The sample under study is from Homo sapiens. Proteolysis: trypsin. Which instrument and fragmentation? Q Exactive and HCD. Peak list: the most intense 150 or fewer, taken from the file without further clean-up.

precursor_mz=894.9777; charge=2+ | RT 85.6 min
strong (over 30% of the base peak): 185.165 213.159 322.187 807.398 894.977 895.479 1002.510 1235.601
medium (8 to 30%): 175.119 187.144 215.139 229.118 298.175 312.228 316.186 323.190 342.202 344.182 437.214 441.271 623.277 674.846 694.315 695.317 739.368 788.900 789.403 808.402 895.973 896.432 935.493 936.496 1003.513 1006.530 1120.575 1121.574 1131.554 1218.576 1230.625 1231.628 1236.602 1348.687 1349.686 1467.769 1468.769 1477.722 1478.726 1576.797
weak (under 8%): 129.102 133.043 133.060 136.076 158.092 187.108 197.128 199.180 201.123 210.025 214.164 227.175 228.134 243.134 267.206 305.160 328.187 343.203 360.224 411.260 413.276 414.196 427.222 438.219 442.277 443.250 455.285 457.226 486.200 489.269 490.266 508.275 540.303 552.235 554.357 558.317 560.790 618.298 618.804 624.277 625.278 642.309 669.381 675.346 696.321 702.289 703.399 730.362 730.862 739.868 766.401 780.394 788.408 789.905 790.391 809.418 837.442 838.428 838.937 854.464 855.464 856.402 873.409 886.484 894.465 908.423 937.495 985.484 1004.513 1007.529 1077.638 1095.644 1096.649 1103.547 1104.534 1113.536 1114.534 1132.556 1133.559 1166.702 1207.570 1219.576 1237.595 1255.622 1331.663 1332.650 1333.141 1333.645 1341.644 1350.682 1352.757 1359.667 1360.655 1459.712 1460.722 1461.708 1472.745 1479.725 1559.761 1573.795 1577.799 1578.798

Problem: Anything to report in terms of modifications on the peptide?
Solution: No modification to report.

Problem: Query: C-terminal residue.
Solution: R, that is, arginine.

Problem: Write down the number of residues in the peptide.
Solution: 16 residues long.

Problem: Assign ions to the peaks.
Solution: {"175.119": "y1 +R", "322.187": "y2 +F", "437.214": "y3 +D", "552.235": "y4 +D", "623.277": "y5 +A", "694.315": "y6 +A", "807.398": "y7 +L", "935.493": "y8 +K", "1006.530": "y9 +A", "1120.575": "y10 +N", "560.790": "y10^2", "1235.601": "y11 +D", "618.298": "y11^2", "1348.687": "y12 +I", "674.846": "y12^2", "1477.722": "y13 +E", "739.368": "y13^2", "1576.797": "y14 +V", "788.900": "y14^2", "838.428": "y15^2 +V", "213.159": "b2 +LV", "312.228": "b3 +V", "441.271": "b4 +E", "554.357": "b5 +I", "669.381": "b6 +D", "854.464": "b8 +NA", "1095.644": "b10 +KL", "1467.769": "b14", "158.092": "y1-NH3", "305.160": "y2-NH3", "1103.547": "y10-NH3", "1218.576": "y11-NH3", "1331.663": "y12-NH3", "1459.712": "y13-H2O", "730.362": "y13-H2O^2", "1559.761": "y14-NH3", "780.394": "y14-NH3^2", "766.401": "b7-NH3", "837.442": "b8-NH3", "1077.638": "b10-H2O", "185.165": "a2", "413.276": "a4", "894.977": "prec^2", "201.123": "int(VE-CO)", "215.139": "int(EI-CO)", "229.118": "int(VE)", "243.134": "int(EI)", "328.187": "int(VVE)", "342.202": "int(VEI)", "414.196": "int(IDNA)", "457.226": "int(VEID)", "214.164": "b2 isotope", "323.190": "y2 isotope", "343.203": "int(VEI) isotope", "438.219": "y3 isotope", "442.277": "b4 isotope", "618.804": "y11^2 isotope", "624.277": "y5 isotope", "675.346": "y12^2 isotope", "695.317": "y6 isotope", "696.321": "y6 2nd isotope", "730.862": "y13-H2O^2 isotope", "739.868": "y13^2 isotope", "789.403": "y14^2 isotope", "789.905": "y14^2 2nd isotope", "808.402": "y7 isotope", "838.937": "y15^2 isotope", "855.464": "b8 isotope", "895.479": "prec^2 isotope", "895.973": "prec^2 2nd isotope", "936.496": "y8 isotope", "937.495": "y8 2nd isotope", "1007.529": "y9 isotope", "1096.649": "b10 isotope", "1121.574": "y10 isotope", "1219.576": "y11-NH3 isotope", "1236.602": "y11 isotope", "1349.686": "y12 isotope", "1350.682": "y12 2nd isotope", "1468.769": "b14 isotope", "1478.726": "y13 isotope", "1479.725": "y13 2nd isotope", "1577.799": "y14 isotope", "1578.798": "y14 2nd isotope"}

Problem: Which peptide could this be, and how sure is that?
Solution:
1) LVVEIDNAKLAADDFR: firm, 99%

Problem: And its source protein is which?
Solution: Keratin, type I cuticular Ha5 (KRT35, Q92764), residues 168 to 183.